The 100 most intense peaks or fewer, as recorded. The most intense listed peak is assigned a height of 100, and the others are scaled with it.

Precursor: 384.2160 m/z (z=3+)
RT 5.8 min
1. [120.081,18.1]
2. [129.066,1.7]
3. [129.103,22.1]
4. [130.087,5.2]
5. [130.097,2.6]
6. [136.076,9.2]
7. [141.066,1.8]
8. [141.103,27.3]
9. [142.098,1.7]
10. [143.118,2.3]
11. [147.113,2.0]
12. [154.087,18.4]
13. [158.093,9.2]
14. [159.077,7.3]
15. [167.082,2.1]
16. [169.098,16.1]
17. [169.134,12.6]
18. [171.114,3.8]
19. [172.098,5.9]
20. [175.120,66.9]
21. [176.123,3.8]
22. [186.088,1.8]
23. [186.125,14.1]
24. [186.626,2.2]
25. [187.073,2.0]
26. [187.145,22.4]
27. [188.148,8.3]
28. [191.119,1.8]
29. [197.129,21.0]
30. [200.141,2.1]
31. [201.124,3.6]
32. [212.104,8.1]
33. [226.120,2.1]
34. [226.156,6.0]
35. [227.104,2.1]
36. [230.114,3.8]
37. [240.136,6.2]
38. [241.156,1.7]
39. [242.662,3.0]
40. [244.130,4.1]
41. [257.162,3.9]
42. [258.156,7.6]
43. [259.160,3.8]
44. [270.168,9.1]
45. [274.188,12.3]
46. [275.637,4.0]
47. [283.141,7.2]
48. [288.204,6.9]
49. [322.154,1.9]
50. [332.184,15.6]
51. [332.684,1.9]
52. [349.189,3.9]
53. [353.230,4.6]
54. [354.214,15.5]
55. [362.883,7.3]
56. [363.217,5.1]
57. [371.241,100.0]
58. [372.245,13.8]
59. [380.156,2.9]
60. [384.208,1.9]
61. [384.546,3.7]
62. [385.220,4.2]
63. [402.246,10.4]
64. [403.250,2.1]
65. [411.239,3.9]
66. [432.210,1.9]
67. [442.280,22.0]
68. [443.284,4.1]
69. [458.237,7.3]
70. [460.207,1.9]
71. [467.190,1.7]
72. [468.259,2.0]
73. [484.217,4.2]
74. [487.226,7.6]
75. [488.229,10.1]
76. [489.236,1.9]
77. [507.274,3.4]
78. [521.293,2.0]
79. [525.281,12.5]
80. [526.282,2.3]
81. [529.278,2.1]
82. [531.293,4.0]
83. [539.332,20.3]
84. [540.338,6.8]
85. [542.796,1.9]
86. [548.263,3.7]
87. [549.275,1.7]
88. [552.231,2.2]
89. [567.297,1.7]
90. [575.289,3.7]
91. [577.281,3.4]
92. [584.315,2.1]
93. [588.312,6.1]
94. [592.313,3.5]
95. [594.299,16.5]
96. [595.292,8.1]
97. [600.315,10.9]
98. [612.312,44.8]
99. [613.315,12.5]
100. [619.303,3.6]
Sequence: KPNAGGSPAPVR
ID confidence: high, 99%
Modifications: none; Molecular formula: C49H83N17O15; Theoretical neutral mass: 1149.6255 Da; Precursor mass error: +0.6 ppm; Intensity explained: 61%; Backbone bonds with an ion: 9 of 11; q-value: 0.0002; Measured neutral mass: 1149.626 Da
Identified fragments: 371.241 = y3 | 175.120 = y1 | 612.312 = b7 | 141.103 = internal PA-CO | 442.280 = y4 | 197.129 = internal PV | 539.332 = y5 | 594.299 = b7-H2O | 169.098 = internal PA | 354.214 = y3-NH3 | 186.125 = y3²⁺ | 372.245 = y3 M+1 | 169.134 = internal PV-CO | 525.281 = b6 | 613.315 = b7 M+1 | 274.188 = y2 | 158.093 = y1-NH3 | 270.168 = y5²⁺ | 212.104 = internal PN | 595.292 = b7-NH3 | 283.141 = internal PNA | 540.338 = y5 M+1 | 226.156 = b2 | 353.230 = y3-H2O | 484.217 = internal PNAGGS | 443.284 = y4 M+1 | 411.239 = b4 | 257.162 = y2-NH3 | 176.123 = y1 M+1 | 507.274 = b6-H2O | 526.282 = b6 M+1 | 186.626 = y3²⁺ M+1 | 226.120 = b5-NH3²⁺ | 584.315 = a7 | 468.259 = b5 | 186.088 = internal NA | 129.066 = internal AG

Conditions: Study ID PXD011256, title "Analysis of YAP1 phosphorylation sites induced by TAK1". The sample is from Homo sapiens. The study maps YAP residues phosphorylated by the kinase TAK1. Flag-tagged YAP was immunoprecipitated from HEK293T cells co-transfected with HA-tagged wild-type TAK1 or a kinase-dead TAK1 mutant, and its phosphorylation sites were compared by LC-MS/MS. Sample details: strain: HEK293T; material: cells; genotype: Flag-YAP with HA-TAK1 overexpression; extract: anti-Flag immunoprecipitate (YAP). Enzymatic digestion was performed using trypsin. The peptide ions were fragmented by HCD; the mass spectrometer was LTQ Orbitrap Elite.